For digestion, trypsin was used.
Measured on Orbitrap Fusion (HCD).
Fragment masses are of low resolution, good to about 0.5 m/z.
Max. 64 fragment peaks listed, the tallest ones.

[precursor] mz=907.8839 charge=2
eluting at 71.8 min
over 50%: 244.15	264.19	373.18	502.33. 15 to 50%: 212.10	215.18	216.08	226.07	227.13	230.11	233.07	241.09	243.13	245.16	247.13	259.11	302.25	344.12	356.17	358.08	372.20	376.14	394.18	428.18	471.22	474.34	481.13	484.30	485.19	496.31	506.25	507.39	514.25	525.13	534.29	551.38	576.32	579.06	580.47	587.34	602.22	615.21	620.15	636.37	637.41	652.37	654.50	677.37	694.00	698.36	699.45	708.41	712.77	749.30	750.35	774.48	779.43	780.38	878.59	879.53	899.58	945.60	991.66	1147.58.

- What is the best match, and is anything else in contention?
  NEEELTSLDDYIENM
Estimated confidence: 99%

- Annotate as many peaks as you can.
    216.08 a2
  226.07 b2-18
  227.13 b2-17
  244.15 b2
  247.13 y2-17
  264.19 y2
  356.17 b3-17
  373.18 b3
  376.14 y3-17
  484.30 b4-18
  502.33 b4
  506.25 y4
  587.34 a5
  615.21 b5
  698.36 b6-18

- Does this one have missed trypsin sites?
  It has none.